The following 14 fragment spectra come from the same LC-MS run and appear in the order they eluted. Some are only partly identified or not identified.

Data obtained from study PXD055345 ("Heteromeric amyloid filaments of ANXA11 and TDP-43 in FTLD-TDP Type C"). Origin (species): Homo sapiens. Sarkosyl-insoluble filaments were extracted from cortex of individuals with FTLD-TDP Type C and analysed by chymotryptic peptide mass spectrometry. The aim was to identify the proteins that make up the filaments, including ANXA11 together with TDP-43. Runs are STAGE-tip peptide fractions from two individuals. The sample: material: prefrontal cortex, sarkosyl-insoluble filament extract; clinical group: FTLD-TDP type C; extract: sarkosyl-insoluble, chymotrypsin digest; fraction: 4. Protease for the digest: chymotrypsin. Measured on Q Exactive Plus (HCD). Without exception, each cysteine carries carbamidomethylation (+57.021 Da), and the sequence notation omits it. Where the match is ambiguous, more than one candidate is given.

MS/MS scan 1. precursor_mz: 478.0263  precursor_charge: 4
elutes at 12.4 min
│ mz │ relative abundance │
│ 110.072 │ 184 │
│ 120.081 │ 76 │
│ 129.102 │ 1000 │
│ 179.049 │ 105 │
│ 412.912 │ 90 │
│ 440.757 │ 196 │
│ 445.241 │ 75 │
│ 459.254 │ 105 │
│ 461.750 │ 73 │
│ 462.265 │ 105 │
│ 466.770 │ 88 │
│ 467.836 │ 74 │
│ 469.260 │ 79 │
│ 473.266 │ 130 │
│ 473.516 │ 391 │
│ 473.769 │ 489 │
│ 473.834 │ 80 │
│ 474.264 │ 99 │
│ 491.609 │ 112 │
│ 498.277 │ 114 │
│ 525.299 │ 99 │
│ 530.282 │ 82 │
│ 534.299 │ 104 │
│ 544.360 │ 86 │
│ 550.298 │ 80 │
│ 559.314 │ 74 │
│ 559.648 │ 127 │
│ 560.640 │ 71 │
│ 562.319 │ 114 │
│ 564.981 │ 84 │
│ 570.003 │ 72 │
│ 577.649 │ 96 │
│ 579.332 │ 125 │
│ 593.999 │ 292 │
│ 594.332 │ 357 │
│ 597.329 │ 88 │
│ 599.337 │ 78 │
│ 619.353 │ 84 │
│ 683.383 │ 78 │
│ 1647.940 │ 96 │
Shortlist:
* KSQAKELKDAHQQRKL picked at isotope +1 99%
Modified residues: none; Molecular formula: C81H142N28O25; Intensity explained: 45%
Ions assigned:
544.360: y4
440.757: y7^2
498.277: y8^2
562.319: y9^2
412.912: y10^3
683.383: y11^2
564.981: y14^3
593.999: y15^3
550.298: b10^2
473.266: parent-H2O^4
473.516: parent-NH3^4
110.072: H immonium
473.769: parent-NH3^4 13C
594.332: y15^3 13C

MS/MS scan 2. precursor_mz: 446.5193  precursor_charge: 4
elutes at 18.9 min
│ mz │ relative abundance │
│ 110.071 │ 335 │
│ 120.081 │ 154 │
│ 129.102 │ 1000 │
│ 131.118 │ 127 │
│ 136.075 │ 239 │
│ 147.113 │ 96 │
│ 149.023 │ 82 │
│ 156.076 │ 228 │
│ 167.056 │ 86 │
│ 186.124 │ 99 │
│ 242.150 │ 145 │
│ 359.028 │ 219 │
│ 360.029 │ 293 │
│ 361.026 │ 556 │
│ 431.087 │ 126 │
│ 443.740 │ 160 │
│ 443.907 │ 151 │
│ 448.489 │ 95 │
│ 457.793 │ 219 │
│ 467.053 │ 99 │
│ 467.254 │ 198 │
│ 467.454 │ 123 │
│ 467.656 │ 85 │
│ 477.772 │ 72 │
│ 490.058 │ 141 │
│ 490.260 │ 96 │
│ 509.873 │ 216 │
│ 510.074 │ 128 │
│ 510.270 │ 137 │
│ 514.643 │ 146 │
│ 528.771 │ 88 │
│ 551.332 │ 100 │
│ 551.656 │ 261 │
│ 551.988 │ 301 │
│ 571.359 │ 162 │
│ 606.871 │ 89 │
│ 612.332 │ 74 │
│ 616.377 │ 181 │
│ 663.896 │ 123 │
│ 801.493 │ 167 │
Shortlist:
* LQSKNAGAVIGKGGKNIK 90%
Modified residues: none; Molecular formula: C77H139N25O23; Intensity explained: 31%; Termini: one end was not made by the enzyme
Ions assigned:
147.113: y1
616.377: y6
801.493: y8
457.793: y9^2
571.359: y12^2
606.871: y13^2
663.896: y14^2
514.643: y16^3
242.150: b2
129.102: y1-H2O

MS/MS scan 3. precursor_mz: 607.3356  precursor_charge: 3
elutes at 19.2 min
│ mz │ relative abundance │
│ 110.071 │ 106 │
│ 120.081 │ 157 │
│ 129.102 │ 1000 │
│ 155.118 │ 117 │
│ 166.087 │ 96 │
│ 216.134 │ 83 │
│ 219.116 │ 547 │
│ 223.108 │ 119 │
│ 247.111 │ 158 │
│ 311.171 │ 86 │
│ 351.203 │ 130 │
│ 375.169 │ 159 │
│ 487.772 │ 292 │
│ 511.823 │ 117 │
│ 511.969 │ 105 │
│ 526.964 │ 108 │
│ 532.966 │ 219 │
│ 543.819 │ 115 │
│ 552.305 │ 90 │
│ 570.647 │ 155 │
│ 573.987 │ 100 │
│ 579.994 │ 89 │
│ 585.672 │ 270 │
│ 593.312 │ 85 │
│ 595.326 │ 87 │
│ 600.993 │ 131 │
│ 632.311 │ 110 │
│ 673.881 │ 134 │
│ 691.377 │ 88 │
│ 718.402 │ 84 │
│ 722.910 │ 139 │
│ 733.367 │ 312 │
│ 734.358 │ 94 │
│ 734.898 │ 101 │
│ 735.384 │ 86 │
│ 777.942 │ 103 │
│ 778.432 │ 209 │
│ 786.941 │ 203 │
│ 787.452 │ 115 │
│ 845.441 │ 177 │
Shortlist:
* M[Oxidation]VQVKKDLKTGHSKGF picked at isotope +1 99%
Modified residues: oxidation on M1; Molecular formula: C80H135N23O23S; Intensity explained: 54%
Ions assigned:
166.087: y1
223.108: y2
351.203: y3
632.311: y6
733.367: y7
487.772: y9^2
722.910: y13^2
786.941: y14^2
247.111: b2
375.169: b3
845.441: b7
543.819: b9^2
691.377: b12^2
734.898: b13^2
777.942: y14-H2O^2
778.432: y14-NH3^2
311.171: b3-CH4SO
219.116: a2
600.993: parent-H2O^3
216.134: SK internal
110.071: H immonium
120.081: F immonium

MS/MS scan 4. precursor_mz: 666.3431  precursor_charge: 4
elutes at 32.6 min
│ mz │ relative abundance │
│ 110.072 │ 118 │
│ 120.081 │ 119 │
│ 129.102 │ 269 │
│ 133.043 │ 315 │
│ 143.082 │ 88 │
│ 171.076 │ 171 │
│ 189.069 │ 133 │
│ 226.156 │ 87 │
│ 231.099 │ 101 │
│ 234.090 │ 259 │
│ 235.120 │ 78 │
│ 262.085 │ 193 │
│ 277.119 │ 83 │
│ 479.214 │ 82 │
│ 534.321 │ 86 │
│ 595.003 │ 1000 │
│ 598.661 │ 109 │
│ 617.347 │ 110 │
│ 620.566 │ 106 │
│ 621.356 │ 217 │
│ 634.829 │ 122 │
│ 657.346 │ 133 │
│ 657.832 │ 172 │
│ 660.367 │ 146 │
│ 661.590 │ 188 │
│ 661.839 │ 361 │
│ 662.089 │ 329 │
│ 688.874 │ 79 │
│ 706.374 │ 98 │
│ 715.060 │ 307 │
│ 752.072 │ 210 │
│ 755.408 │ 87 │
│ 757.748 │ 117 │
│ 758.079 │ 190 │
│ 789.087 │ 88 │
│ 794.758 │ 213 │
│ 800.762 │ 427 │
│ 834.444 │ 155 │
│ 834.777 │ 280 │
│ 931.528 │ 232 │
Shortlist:
* CTEQGSHPKFQKPKQLKDKTEF picked at isotope +1 90%
Modified residues: only the fixed ones; Molecular formula: C117H185N33O36S; Intensity explained: 56%
Ions assigned:
617.347: y10^2
931.528: y15^2
621.356: y15^3
715.060: y18^3
757.748: y19^3
800.762: y20^3
834.444: y21^3
262.085: b2
277.119: y2-H2O
133.043: a1
234.090: a2
661.590: parent-H2O^4
661.839: parent-NH3^4
226.156: PK internal
231.099: TE internal
235.120: HP internal
110.072: H immonium
120.081: F immonium
662.089: parent-NH3^4 13C
758.079: y19^3 13C
834.777: y21^3 13C

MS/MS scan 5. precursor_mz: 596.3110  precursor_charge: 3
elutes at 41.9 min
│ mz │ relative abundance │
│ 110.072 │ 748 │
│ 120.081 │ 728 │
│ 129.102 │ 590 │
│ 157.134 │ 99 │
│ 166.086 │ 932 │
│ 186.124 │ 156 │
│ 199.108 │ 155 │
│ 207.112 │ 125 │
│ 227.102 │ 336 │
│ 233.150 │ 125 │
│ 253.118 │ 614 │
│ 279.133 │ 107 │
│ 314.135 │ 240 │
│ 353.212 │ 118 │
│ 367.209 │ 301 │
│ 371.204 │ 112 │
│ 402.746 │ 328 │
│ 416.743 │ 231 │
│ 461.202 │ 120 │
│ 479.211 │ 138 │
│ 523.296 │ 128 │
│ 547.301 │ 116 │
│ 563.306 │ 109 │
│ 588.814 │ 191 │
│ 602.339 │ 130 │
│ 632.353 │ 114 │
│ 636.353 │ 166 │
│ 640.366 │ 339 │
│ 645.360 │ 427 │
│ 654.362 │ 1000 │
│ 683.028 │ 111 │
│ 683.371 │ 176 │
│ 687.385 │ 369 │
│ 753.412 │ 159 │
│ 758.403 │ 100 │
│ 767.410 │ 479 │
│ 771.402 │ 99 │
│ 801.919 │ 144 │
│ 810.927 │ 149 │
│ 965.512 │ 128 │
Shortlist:
* ALQARKGGHSSTLPESF picked at isotope +1 90%
Modified residues: none; Molecular formula: C77H124N24O25; Intensity explained: 64%
Ions assigned:
166.086: y1
253.118: y2
479.211: y4
547.301: b11^2
654.362: b13^2
767.410: b15^2
810.927: b16^2
461.202: y4-H2O
523.296: b5-NH3
588.814: b12-H2O^2
645.360: b13-H2O^2
758.403: b15-H2O^2
801.919: b16-H2O^2
157.134: a2
186.124: KG internal
199.108: PE-CO internal
227.102: PE internal
314.135: PES internal
110.072: H immonium
120.081: F immonium

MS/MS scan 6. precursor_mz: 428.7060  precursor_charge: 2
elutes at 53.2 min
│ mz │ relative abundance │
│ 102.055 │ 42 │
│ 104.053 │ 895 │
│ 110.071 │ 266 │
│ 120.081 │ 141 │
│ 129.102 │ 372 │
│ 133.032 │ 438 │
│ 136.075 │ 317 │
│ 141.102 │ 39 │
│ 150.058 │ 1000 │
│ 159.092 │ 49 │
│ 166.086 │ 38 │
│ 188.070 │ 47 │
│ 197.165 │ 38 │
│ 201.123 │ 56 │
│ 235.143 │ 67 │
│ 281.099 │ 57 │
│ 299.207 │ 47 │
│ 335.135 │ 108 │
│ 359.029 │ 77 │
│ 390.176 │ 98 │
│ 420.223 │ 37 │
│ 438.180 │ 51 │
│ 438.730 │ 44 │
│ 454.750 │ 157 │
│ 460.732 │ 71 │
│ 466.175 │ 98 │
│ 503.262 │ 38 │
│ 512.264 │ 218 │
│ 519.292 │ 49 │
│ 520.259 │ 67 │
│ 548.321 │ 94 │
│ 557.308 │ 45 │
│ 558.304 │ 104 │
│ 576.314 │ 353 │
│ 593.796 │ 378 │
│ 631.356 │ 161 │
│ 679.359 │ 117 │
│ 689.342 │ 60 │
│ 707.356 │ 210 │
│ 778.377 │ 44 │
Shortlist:
* KLGGYGMM 99%
Modified residues: none; Molecular formula: C37H61N9O10S2; Intensity explained: 52%; Termini: one end was not made by the enzyme
Ions assigned:
150.058: y1
281.099: y2
299.207: b3
519.292: b5
576.314: b6
707.356: b7
558.304: b6-H2O
689.342: b7-H2O
548.321: a6
679.359: a7
335.135: GGYG internal
104.053: M immonium
136.075: Y immonium

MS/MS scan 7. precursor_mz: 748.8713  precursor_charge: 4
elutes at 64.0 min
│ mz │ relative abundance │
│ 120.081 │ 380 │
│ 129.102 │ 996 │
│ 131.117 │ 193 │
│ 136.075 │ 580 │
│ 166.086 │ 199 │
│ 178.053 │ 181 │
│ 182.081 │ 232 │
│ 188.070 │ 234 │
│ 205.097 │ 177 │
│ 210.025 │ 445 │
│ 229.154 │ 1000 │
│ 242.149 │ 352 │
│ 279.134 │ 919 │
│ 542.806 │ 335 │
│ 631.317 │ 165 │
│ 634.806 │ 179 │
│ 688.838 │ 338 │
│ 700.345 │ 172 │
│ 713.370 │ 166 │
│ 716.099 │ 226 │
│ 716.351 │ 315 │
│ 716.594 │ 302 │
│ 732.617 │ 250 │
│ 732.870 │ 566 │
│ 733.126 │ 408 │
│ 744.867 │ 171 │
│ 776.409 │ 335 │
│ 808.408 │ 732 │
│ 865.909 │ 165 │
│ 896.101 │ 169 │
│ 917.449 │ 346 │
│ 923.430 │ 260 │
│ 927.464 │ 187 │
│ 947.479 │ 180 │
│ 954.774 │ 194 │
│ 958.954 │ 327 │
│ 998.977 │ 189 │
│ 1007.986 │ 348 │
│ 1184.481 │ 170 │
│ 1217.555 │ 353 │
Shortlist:
* IQDKLDAYKADDPTM[Oxidation]GEGPDKARSQLL picked at isotope +1 90%
Modified residues: oxidation on M15; Molecular formula: C127H207N35O46S; Intensity explained: 42%
Ions assigned:
542.806: y10^2
808.408: y15^2
865.909: y16^2
923.430: y17^2
958.954: y18^2
917.449: y25^3
242.149: b2
713.370: b6
947.479: b8
631.317: b11^2
688.838: b12^2
700.345: y13-H2O^2
776.409: y15-CH4SO^2
732.617: parent-CH4SO^4
136.075: Y immonium
732.870: parent-CH4SO^4 13C
733.126: parent-CH4SO^4 13C2

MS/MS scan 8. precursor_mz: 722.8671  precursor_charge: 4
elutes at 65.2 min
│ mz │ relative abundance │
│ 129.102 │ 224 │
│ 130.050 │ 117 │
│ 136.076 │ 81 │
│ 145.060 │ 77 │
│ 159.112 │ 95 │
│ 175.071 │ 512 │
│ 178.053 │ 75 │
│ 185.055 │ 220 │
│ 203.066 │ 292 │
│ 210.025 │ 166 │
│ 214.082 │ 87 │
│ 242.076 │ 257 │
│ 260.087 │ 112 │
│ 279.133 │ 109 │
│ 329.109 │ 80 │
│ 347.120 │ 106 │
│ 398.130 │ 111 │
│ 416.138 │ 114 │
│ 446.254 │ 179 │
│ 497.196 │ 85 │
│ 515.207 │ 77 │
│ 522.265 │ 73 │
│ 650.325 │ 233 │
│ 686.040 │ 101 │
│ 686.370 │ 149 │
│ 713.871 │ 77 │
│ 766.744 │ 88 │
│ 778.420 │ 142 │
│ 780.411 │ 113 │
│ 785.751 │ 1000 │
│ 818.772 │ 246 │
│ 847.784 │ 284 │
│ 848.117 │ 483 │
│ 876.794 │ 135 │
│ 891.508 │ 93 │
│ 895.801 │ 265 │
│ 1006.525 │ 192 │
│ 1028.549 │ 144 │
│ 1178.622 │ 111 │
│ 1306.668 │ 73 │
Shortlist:
* DSGSSVGEITGHNKVINSVDIKQSRPY picked at isotope +1 95%
Modified residues: none; Molecular formula: C122H199N37O44; Intensity explained: 82%
Ions assigned:
279.133: y2
522.265: y4
650.325: y5
778.420: y6
891.508: y7
446.254: y7^2
1006.525: y8
1306.668: y11
1028.549: y18^2
686.040: y18^3
766.744: y20^3
785.751: y21^3
818.772: y22^3
847.784: y23^3
876.794: y24^3
895.801: y25^3
203.066: b2
260.087: b3
347.120: b4
185.055: b2-H2O
242.076: b3-H2O
329.109: b4-H2O
416.138: b5-H2O
515.207: b6-H2O
175.071: a2
145.060: SG internal
136.076: Y immonium
686.370: y18^3 13C
848.117: y23^3 13C

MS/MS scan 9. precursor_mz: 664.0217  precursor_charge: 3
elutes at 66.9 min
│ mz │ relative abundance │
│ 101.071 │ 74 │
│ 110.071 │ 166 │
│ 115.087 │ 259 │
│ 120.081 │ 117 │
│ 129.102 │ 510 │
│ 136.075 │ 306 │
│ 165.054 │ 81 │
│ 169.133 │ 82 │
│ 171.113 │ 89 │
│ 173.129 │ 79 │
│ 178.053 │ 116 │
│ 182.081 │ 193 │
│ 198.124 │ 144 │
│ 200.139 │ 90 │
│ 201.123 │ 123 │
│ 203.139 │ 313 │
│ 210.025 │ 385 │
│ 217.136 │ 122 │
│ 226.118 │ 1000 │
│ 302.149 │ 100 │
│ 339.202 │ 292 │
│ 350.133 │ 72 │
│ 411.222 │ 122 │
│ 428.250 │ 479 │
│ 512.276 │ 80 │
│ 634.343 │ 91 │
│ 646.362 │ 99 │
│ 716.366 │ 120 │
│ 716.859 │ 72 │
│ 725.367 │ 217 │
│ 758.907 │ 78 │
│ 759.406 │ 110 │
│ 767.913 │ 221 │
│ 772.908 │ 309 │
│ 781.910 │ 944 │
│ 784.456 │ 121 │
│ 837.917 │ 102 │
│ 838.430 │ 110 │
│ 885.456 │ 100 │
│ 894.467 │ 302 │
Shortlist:
* ESAKKQSGGKVADYIPQLA 60%
Ions assigned:
203.139: y2
428.250: y4
725.367: b14^2
781.910: b15^2
894.467: b17^2
411.222: y4-NH3
716.366: b14-H2O^2
716.859: b14-NH3^2
772.908: b15-H2O^2
885.456: b17-H2O^2
171.113: VA internal
198.124: PQ-CO internal
200.139: AK internal
226.118: PQ internal
339.202: IPQ internal
350.133: ADY internal
101.071: Q immonium
136.075: Y immonium

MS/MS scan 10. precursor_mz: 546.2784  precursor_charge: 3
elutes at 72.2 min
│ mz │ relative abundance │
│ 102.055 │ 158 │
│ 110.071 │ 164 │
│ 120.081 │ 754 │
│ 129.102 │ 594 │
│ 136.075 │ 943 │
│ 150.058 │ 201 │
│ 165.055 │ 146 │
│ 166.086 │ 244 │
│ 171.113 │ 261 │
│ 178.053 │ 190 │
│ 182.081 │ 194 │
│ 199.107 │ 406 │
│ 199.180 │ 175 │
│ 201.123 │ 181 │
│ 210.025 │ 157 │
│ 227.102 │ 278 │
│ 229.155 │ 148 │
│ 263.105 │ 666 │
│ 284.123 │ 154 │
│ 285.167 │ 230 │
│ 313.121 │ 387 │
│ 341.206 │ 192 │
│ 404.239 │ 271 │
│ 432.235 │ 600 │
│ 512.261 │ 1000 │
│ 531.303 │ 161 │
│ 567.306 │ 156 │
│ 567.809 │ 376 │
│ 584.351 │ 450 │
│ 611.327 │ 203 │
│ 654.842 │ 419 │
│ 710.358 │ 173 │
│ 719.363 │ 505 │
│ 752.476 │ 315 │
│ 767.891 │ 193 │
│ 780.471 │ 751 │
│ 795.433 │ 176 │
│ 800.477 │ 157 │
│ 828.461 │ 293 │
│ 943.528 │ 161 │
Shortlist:
* TPESSPELAKRSWF picked at isotope +2 45%
Ions assigned:
166.086: y1
567.306: y9^2
199.107: b2
710.358: y12-NH3^2
512.261: b10-NH3^2
171.113: a2
102.055: E immonium
120.081: F immonium
567.809: y9^2 13C

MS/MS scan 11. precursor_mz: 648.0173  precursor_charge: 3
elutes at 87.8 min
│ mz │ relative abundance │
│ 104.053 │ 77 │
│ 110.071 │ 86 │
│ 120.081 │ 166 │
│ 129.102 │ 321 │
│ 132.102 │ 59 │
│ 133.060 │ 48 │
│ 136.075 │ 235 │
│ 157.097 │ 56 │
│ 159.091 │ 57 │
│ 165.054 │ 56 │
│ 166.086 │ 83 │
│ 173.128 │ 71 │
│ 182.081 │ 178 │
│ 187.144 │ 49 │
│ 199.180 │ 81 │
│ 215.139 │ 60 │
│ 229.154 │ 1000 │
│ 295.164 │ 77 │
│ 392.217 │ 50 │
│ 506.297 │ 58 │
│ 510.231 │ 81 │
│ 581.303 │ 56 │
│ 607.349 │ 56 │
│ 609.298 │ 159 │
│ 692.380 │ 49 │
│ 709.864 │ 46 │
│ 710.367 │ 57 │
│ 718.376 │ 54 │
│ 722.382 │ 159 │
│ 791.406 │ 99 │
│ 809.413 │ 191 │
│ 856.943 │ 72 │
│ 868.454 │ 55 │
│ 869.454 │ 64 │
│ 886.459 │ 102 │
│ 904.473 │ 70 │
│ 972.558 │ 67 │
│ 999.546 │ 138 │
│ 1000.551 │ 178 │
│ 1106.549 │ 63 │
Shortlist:
* GVESHVLSPAETKTLYPL picked at isotope +1 99%
Modified residues: none; Molecular formula: C88H141N21O28; Intensity explained: 63%
Ions assigned:
132.102: y1
229.154: y2
392.217: y3
157.097: b2
510.231: b5
609.298: b6
722.382: b7
809.413: b8
1106.549: b11
856.943: b16^2
791.406: b8-H2O
709.864: b14-H2O^2
129.102: a2
581.303: a6
187.144: TL-CO internal
215.139: TL internal
506.297: KTLY internal
110.071: H immonium
136.075: Y immonium
710.367: b14-H2O^2 13C

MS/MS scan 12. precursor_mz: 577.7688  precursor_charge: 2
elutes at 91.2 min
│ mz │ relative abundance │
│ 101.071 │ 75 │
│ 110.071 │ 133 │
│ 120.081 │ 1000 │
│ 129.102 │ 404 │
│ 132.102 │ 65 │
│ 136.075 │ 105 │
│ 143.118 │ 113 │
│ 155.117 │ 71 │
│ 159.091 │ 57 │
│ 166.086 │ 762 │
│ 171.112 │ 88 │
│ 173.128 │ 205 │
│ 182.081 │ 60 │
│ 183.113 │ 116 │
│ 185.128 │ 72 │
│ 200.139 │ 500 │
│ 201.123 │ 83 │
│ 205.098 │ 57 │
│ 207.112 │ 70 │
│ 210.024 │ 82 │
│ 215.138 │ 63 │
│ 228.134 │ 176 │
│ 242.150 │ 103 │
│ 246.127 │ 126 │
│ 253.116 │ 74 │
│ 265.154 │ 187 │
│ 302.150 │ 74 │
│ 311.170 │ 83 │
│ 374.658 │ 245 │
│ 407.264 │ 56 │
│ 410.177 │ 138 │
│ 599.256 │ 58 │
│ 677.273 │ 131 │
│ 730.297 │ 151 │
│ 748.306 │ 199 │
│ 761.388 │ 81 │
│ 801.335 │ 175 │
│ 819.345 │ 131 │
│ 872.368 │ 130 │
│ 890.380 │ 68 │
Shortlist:
* CIGTGMGAAAVF 90%
Modified residues: only the fixed ones; Molecular formula: C49H79N13O15S2; Intensity explained: 51%; Termini: one end was not made by the enzyme
Ions assigned:
166.086: y1
265.154: y2
677.273: b7
748.306: b8
819.345: b9
890.380: b10
730.297: b8-H2O
801.335: b9-H2O
872.368: b10-H2O
246.127: a2
143.118: IG-CO internal
171.112: IG internal
242.150: AAV internal
120.081: F immonium

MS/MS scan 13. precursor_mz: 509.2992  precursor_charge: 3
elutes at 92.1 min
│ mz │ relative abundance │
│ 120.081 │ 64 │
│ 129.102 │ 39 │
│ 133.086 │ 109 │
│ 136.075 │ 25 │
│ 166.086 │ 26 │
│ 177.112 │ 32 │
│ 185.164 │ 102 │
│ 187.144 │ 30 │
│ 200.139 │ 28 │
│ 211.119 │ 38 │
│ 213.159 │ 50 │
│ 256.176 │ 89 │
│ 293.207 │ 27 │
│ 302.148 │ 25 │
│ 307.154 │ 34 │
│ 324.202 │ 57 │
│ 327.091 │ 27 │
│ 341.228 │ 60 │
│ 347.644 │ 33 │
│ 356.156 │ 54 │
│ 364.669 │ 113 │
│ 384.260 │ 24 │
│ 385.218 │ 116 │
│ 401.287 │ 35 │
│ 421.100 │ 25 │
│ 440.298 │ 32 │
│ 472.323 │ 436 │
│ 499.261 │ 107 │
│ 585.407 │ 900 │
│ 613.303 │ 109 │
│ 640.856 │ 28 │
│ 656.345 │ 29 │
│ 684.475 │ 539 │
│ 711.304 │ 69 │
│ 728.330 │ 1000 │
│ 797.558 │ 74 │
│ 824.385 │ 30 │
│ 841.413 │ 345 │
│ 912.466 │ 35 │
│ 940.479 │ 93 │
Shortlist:
* RVENNDLVIARIL picked at isotope +1 99%
Modified residues: none; Molecular formula: C66H117N21O20; Intensity explained: 89%
Ions assigned:
401.287: y3
472.323: y4
585.407: y5
293.207: y5^2
684.475: y6
797.558: y7
256.176: b2
385.218: b3
499.261: b4
613.303: b5
307.154: b5^2
728.330: b6
364.669: b6^2
841.413: b7
940.479: b8
640.856: b11^2
384.260: y3-NH3
120.081: b2-NH3^2
711.304: b6-NH3
356.156: b6-NH3^2
824.385: b7-NH3
185.164: LV-CO internal
213.159: LV internal
341.228: IAR internal
440.298: VIAR internal

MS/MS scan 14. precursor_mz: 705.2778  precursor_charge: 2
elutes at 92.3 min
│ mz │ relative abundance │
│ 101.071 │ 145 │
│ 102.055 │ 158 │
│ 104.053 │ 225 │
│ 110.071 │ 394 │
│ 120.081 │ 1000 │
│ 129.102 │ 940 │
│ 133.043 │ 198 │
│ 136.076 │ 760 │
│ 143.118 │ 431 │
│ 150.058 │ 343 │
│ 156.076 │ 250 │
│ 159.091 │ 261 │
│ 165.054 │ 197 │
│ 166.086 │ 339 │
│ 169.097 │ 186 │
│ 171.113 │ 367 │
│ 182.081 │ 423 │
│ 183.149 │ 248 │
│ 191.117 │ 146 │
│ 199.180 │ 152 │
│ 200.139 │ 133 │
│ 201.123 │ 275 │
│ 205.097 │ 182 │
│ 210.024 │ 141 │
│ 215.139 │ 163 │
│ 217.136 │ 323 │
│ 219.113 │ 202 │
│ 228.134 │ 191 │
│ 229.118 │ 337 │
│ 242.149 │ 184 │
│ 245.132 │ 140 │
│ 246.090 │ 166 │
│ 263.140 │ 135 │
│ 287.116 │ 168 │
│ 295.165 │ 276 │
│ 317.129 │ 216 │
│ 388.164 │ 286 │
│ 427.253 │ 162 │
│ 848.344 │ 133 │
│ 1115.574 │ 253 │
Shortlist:
* GLACCAVEMMHM 85%
Modified residues: only the fixed ones; Molecular formula: C55H92N16O17S5; Intensity explained: 23%; Termini: one end was not made by the enzyme
Ions assigned:
150.058: y1
287.116: y2
848.344: y7
171.113: b2
242.149: b3
143.118: a2
102.055: E immonium
104.053: M immonium
110.071: H immonium
133.043: C(cam) immonium